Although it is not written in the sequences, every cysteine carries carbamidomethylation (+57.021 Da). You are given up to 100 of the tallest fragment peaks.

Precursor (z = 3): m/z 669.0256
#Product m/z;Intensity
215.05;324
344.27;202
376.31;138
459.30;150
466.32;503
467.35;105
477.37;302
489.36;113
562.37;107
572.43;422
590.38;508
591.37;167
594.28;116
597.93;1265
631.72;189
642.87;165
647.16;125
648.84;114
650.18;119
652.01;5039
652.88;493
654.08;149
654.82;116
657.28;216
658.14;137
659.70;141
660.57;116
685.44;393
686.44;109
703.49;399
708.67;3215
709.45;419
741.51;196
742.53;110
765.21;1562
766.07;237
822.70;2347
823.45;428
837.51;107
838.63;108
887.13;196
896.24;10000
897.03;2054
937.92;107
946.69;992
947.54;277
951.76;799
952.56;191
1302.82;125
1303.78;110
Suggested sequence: LTFDLLPTSYLFQPGHR (confident, 99%)
Elemental formula: C95H141N23O25
Precursor error: +4.0 ppm
Matched intensity: 76%
Bond coverage: 7 of 16
From protein: Putative serine esterase Rv1835c (Rv1835c, P9WIQ9)
Location: 570-586
Identified fragments: 896.24 y(15)^2; 652.01 y(11)^2; 708.67 y(12)^2; 822.70 y(14)^2; 765.21 y(13)^2; 597.93 y(15)^3; 946.69 y(16)^2; 590.38 b(5); 466.32 y(4); 572.43 b(5)-H2O; 703.49 b(6); 685.44 b(6)-H2O; 477.37 b(4); 344.27 b(3)-H2O; 591.37 b(5)+i; 686.44 b(6)-H2O+i; 467.35 y(4)+i

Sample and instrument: Taxonomy: Mycobacterium tuberculosis variant bovis BCG. Sample details: strain: BCG; material: membrane vesicles; extract: SDS-PAGE in-gel tryptic digest. Proteins were subjected to digestion with trypsin. The spectra were recorded on LTQ Orbitrap Velos Pro. Fragment tolerance: 0.5 m/z.